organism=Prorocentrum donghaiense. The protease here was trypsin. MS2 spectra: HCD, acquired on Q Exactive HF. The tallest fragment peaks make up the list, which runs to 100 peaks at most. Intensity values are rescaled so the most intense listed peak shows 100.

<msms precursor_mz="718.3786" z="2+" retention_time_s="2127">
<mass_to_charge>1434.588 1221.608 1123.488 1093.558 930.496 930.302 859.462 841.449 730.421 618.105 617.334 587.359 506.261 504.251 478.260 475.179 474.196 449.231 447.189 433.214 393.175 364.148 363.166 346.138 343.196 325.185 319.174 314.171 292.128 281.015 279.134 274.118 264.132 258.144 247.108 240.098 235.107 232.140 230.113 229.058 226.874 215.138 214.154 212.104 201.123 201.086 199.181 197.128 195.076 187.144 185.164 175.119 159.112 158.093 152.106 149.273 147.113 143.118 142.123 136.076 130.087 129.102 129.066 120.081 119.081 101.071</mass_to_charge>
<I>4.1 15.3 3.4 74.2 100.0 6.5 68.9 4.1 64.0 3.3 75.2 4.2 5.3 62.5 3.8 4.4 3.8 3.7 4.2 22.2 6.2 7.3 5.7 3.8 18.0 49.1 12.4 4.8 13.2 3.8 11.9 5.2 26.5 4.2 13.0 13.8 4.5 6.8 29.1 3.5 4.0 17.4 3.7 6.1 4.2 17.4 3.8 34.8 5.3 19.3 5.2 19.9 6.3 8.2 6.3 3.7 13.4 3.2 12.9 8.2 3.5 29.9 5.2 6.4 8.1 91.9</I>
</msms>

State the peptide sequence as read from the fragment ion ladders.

Charge 2+ and m/z 718.3786 put the neutral mass of the precursor at 1434.743 Da.

y series from the C-terminal end, starting value H2O + H+ (19.018):
y1 175.119: +156.101 = R
y2 232.140: +57.021 = G
y3 319.174: +87.034 = S
y4 433.214: +114.040 = N
y5 504.251: +71.037 = A
y6 617.334: +113.083 = L/I
y7 730.421: +113.087 = L/I
y8 859.462: +129.041 = E
y9 930.496: +71.034 = A
y10 1093.558: +163.062 = Y
y11 1221.608: +128.050 = Q
Last y -> MH+ (whole peptide): 214.14 = a gap that fits L/I + T (order open)

b series, read from the N-terminus, beginning at a proton (1.007):
b2 215.138: +214.131 = a gap that fits L/I + T (order open)
b3 343.196: +128.058 = Q
b4 506.261: +163.065 = Y

That gives [214.131]QYAELLANSGR; these steps do not settle the rest. Each L may be isoleucine.

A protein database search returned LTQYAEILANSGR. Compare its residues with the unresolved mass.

LT accounts for the 214.131 gap (calc. 214.132).
Its calculated mass is 1434.747 Da, and the precursor gives 1434.743.

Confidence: very high
Marked peaks:
m/z 101.07: imm. Q
m/z 136.08: imm. Y
m/z 158.09: y1-NH3
m/z 175.12: y1
m/z 187.14: a2
m/z 197.13: b2-H2O
m/z 201.09: internal-AE
m/z 212.10: internal-TQ-H2O
m/z 215.14: b2
m/z 230.11: internal-TQ
m/z 232.14: y2
m/z 235.11: internal-YA
m/z 264.13: internal-QY-CO
m/z 292.13: internal-QY
m/z 314.17: internal-AEI
m/z 319.17: y3
m/z 325.19: b3-H2O
m/z 343.20: b3
m/z 346.14: internal-YAE-H2O
m/z 363.17: internal-QYA
m/z 364.15: internal-YAE
m/z 393.18: internal-TQY
m/z 433.21: y4
m/z 504.25: y5
m/z 506.26: b4
m/z 617.33: y6
m/z 730.42: y7
m/z 841.45: y8-H2O
m/z 859.46: y8
m/z 930.50: y9
m/z 1093.56: y10
m/z 1221.61: y11